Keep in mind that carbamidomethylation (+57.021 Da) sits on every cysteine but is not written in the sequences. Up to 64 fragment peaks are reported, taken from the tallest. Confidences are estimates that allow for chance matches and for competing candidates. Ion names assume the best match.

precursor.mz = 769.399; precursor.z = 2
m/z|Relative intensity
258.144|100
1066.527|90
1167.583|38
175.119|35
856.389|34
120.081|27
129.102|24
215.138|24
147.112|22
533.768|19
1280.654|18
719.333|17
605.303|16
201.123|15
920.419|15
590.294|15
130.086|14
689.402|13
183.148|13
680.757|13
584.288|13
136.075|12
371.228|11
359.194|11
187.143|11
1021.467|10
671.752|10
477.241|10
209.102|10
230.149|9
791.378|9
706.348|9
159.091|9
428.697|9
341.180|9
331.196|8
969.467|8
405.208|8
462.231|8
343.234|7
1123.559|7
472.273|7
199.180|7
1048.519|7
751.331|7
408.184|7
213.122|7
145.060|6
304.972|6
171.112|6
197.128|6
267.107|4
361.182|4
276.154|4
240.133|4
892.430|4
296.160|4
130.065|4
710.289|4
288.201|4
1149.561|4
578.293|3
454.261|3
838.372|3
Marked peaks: 147.112 y1 | 276.154 y2 | 462.231 y3 | 590.294 y4 | 719.333 y5 | 856.389 y6 | 428.697 y6^2+ | 969.467 y7 | 1066.527 y8 | 533.768 y8^2+ | 1167.583 y9 | 584.288 y9^2+ | 1280.654 y10 | 145.060 b2 | 258.144 b3 | 371.228 b4 | 472.273 b5 | 129.102 y1-18 | 130.086 y1-17 | 838.372 y6-18 | 1048.519 y8-18 | 1149.561 y9-18 | 240.133 b3-18 | 454.261 b5-18 | 230.149 a3 | 343.234 a4 | 171.112 int. GI | 187.143 int. IT-28 | 197.128 int. IT-18 | 215.138 int. IT | 267.107 int. HE | 477.241 int. PIHE | 605.303 int. PIHEQ | 791.378 int. PIHEQW | 159.091 imm. W
Candidate peptides: {"SGIITPIHEQWEK": "99%"}
Modified residues: none
Molecular formula: C70H108N18O21
Calculated monoisotopic mass: 1536.7936 Da
Matched intensity: 68%
Cleavages seen: 11 of 12
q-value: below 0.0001
Source protein: Proteasome inhibitor PI31 subunit (Psmf1, Q8BHL8)
Residues: 136-148
Neutral mass: 1536.783 Da
Order not shown by the fragments: S1-G2

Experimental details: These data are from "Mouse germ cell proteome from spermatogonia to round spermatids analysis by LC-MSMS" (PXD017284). This one is from Mus musculus. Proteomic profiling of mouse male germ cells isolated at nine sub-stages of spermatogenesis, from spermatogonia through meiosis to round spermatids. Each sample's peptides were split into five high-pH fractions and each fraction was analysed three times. Experimental condition: material: male germ cells; fraction: fraction 1. The peptides result from digestion with trypsin. Instrument: Q Exactive HF; fragmentation: HCD.